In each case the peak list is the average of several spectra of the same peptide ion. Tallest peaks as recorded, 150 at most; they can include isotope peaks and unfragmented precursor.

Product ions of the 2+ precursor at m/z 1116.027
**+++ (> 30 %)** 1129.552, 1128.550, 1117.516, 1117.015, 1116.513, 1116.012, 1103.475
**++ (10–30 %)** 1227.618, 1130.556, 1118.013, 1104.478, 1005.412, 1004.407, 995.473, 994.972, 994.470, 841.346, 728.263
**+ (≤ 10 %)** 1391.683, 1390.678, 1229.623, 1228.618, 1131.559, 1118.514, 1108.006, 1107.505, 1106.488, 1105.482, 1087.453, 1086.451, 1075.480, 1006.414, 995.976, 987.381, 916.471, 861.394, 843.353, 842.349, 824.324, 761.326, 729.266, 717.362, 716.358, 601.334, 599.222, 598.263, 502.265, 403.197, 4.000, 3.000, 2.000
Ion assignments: 403.197 [y4], 502.265 [y5], 601.334 [y6], 716.358 [y7], 916.471 [y9], 1128.550 [y11], 1227.618 [y12], 1390.678 [y13], 994.470 [y18 2+], 599.222 [b5], 728.263 [b6], 841.346 [b7], 1004.407 [b8], 1103.475 [b9], 824.324 [b7-NH3], 987.381 [b8-NH3], 1086.451 [b9-NH3], 1075.480 [a9], 1107.505 [parent-NH3 2+], 1116.012 [parent 2+], 598.263 [internal-PEEEL], 761.326 [internal-PEEELY], 717.362 [y7 iso1], 729.266 [b6 iso1], 842.349 [b7 iso1], 843.353 [b7 iso2], 994.972 [y18 2+ iso1], 995.473 [y18 2+ iso2], 995.976 [y18 2+ iso3], 1005.412 [b8 iso1], 1006.414 [b8 iso2], 1087.453 [b9-NH3 iso1], 1104.478 [b9 iso1], 1105.482 [b9 iso2], 1106.488 [b9 iso3], 1108.006 [parent-NH3 2+ iso1], 1116.513 [parent 2+ iso1], 1117.015 [parent 2+ iso2], 1117.516 [parent 2+ iso3], 1129.552 [y11 iso1], 1130.556 [y11 iso2], 1131.559 [y11 iso3], 1228.618 [y12 iso1], 1229.623 [y12 iso2], 1391.683 [y13 iso1]
Sequence: NEPEEELYVPDTVDVVGGNR, near certain, 99%
Chemical formula: C95H147N25O37; Explained intensity: 96%

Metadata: Sample source (organism): Zea mays. Precursor fragmentation: CID.